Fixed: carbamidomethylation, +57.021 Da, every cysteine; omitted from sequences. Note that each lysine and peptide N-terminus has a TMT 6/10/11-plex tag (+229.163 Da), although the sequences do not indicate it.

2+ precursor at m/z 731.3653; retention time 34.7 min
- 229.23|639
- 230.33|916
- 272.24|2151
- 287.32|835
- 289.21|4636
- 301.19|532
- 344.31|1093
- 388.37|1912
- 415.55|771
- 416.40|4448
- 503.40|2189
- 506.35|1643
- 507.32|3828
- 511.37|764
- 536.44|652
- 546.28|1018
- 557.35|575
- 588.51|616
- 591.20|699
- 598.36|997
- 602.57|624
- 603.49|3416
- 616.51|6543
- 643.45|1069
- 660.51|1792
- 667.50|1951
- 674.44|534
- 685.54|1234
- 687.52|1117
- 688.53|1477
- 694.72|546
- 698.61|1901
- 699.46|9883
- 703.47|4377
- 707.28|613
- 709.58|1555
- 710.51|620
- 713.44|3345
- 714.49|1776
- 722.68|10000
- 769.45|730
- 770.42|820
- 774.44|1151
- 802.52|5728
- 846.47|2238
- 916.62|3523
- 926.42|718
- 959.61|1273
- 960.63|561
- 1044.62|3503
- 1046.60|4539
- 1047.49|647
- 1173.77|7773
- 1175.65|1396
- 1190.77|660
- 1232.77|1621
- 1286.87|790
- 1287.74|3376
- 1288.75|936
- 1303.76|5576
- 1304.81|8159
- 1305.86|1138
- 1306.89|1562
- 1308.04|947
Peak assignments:
  289.21 y2+ +NR
  546.28 y4+ +QE
  660.51 y5+ +N
  846.47 y6+ +W
  959.61 y7+ +L
  1046.60 y8+ +S
  1175.65 y9+ +E
  287.32 b1+ +G
  416.40 b2+ +E
  503.40 b3+ +S
  616.51 b4+ +L
  802.52 b5+ +W
  916.62 b6+ +N
  1044.62 b7+ +Q
  1173.77 b8+ +E
  1287.74 b9+ +N
  272.24 y2-NH3+
  643.45 y5-NH3+
  598.36 b4-H2O+
  388.37 a2+
  722.68 precursor-H2O++
  960.63 y7+ iso1
  1047.49 y8+ iso1
  1288.75 b9+ iso1
Proposed peptides:
1. GESLWNQENR (0.99)
Mods: only the fixed ones | Chemical formula: C59[13C]4H97N18[15N]O21 | Explained intensity: 51% | Cleavages seen: 9 of 9 | Species: Mus musculus | Residues whose order the peaks leave open: none

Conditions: The analysed material came from Mus musculus. Whole hearts lysed in SDS buffer, reduced/alkylated, methanol/chloroform precipitated, Lys-C/trypsin digested, TMT 10-plex labelled, basic reversed-phase fractionated into 24 fractions, LC-MS/MS on Orbitrap Fusion. Experimental condition: strain: Diversity Outbred; material: heart; mixed in run: 10 mice of ages 6, 12 and 18 months, both sexes. Proteins were cut into peptides with trypsin. Fragmentation was carried out by CID, with Orbitrap Fusion as the instrument. Fragment tolerance: 0.5 m/z.